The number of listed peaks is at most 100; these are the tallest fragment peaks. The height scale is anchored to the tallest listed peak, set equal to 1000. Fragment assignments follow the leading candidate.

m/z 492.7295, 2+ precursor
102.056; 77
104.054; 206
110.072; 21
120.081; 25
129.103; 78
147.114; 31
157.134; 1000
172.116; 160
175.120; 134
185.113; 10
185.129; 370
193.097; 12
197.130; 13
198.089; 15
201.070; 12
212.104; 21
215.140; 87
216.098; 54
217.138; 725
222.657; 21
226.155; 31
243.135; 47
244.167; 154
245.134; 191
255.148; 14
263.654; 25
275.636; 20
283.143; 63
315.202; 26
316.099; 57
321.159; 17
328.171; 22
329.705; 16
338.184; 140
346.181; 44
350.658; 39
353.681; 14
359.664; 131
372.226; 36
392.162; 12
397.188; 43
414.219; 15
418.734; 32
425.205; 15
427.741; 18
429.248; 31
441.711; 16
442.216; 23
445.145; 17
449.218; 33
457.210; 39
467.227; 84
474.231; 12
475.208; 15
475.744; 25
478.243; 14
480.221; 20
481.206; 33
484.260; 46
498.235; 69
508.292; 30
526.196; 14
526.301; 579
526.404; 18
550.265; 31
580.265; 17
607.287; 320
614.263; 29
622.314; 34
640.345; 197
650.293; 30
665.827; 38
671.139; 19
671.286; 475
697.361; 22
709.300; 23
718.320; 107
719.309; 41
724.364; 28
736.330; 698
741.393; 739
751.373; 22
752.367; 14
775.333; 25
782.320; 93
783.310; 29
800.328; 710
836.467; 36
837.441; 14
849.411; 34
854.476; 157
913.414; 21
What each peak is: y1 +R at 175.120; y2 +Y at 338.184; y3 +E at 467.227; y4 +M[+15.9949] at 614.263; y5 +G at 671.286; y6 +E at 800.328; y7 +L at 913.414; y7^2 at 457.210; b2 +AL at 185.129; y2-NH3 at 321.159; y3-H2O at 449.218; y4-CH4SO at 550.265; y5-CH4SO at 607.287; y6-CH4SO at 736.330; y6-H2O at 782.320; y7-CH4SO at 849.411; a2 at 157.134; immonium E at 102.056; immonium M at 104.054
Putative IDs:
1) ALEGM[+15.9949]EYR 99%
Chemical formula: C41H65N11O15S
Monoisotopic mass: 983.4382 Da
Precursor error: +6.3 ppm
Intensity explained: 48%
Protein match: Pyruvate:ferredoxin oxidoreductase (DEACI_1060, A0A8S0XVN2)
Location: 732-739
Organism: Acididesulfobacillus acetoxydans
Stretches of unproven order: none
Apparently also in the isolation window: MLTNPGGAPK/2 at m/z 493.26, with y1 at 147.114; y2 at 244.167; b2 at 245.134; y3 at 315.202; b3 at 346.181; y4 at 372.226; y5 at 429.248; y6 at 526.301; y7 at 640.345; y8 at 741.393; y9 at 854.476

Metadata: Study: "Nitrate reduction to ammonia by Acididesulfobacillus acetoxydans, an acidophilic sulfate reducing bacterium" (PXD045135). The sample is from Acididesulfobacillus acetoxydans. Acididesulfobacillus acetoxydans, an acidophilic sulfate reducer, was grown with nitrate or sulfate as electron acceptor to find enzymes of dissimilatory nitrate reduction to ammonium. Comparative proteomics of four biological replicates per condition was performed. The sample: strain: DSM 29876; material: cells; medium: anoxic basal medium with glycerol and yeast extract; time: mid-exponential phase; treatment: sulfate as electron acceptor (20 mM sulfate). Enzyme used for proteolysis: trypsin. Fragment spectra were generated by HCD and measured on Orbitrap Exploris 480.